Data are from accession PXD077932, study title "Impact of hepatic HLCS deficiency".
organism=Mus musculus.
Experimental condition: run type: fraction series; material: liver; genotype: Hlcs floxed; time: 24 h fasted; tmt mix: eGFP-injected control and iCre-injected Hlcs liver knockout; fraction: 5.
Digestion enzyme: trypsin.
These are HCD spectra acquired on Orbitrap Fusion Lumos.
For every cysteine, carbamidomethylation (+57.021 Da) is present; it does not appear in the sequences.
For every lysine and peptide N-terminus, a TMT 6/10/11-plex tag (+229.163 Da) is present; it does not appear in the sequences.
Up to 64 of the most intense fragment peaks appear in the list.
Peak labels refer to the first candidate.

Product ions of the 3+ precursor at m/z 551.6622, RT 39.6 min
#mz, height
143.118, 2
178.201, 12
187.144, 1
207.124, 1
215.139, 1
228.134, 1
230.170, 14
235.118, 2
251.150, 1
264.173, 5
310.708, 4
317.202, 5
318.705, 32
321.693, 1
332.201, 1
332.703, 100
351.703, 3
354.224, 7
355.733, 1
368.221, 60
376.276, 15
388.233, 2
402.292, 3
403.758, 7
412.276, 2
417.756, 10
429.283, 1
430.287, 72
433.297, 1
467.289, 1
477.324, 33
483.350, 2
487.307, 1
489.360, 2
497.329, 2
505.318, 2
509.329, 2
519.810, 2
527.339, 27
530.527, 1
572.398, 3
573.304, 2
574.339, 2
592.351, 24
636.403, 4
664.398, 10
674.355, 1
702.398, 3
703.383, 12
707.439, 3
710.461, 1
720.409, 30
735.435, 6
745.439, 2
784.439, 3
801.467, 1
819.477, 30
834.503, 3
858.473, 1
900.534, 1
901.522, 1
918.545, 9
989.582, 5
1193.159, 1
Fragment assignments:
| m/z | ion |
|---|---|
| 376.276 | y1 |
| 477.324 | y2 |
| 592.351 | y3 |
| 720.409 | y4 |
| 819.477 | y5 |
| 918.545 | y6 |
| 989.582 | y7 |
| 317.202 | b1 |
| 430.287 | b2 |
| 527.339 | b3 |
| 664.398 | b4 |
| 332.703 | b4 2+ |
| 735.435 | b5 |
| 368.221 | b5 2+ |
| 834.503 | b6 |
| 417.756 | b6 2+ |
| 467.289 | b7 2+ |
| 574.339 | y3-H2O |
| 702.398 | y4-H2O |
| 703.383 | y4-NH3 |
| 351.703 | y4-H2O 2+ |
| 801.467 | y5-H2O |
| 900.534 | y6-H2O |
| 901.522 | y6-NH3 |
| 412.276 | b2-H2O |
| 509.329 | b3-H2O |
| 402.292 | a2 |
| 636.403 | a4 |
| 707.439 | a5 |
| 207.124 | int PH-CO |
| 228.134 | int VQ |
| 235.118 | int PH |
| 230.170 | intact tag |
First choice: SLPHAVVQDTK [near certain]
Mods: only the fixed ones
Theoretical neutral mass: 1651.9663 Da
Matched intensity: 82%
Bond coverage: 10 of 10
Species: Mus musculus